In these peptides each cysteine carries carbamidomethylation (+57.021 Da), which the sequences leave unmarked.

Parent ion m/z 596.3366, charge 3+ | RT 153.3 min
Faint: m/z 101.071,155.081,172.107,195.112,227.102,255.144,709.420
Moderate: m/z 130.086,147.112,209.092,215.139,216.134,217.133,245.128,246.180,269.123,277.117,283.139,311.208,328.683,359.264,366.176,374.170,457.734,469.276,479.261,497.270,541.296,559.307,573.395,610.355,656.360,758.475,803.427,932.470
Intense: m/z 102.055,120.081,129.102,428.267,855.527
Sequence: SKLTEPFEPGQTLLVK [99%]
Mods: none
Chemical formula: C82H135N19O25
Monoisotopic mass: 1785.9877 Da
Precursor error: +0.2 ppm
Share of listed intensity explained: 91%
Cleavages seen: 10 of 15
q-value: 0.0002
From protein: Galectin (Bma-lec-2, A0A0H5S1P8)
Location: 15-30
Organism: Brugia malayi
Stretches of unproven order: S1-K2, L3-E5, G10-Q11, T12-L13
Fragment assignments:
mz,ion
428.267,y8²⁺
855.527,y8
120.081,imm F
129.102,y1-H2O
102.055,imm E
559.307,b5
932.470,b8
283.139,internal-PGQ
147.112,y1
217.133,internal-PF-CO
374.170,internal-EPF
803.427,b7
758.475,y7
216.134,b2
130.086,y1-NH3
245.128,internal-PF
497.270,internal-PGQTL
328.683,b6²⁺
246.180,y2
215.139,internal-LT
573.395,y5
656.360,b6
311.208,b3-H2O
541.296,b5-H2O
209.092,internal-EP-H2O
277.117,internal-FE
457.734,b8-H2O²⁺
359.264,y3
610.355,internal-PGQTLL
227.102,internal-EP
155.081,internal-PG
101.071,imm Q

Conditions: This one is from Brugia malayi. Conditions of this sample: material: whole worms; time: adult male; treatment: PNGase F deglycosylation in 18O water; extract: total tryptic peptides (no enrichment). The digest was prepared with trypsin. Data were collected on Q Exactive.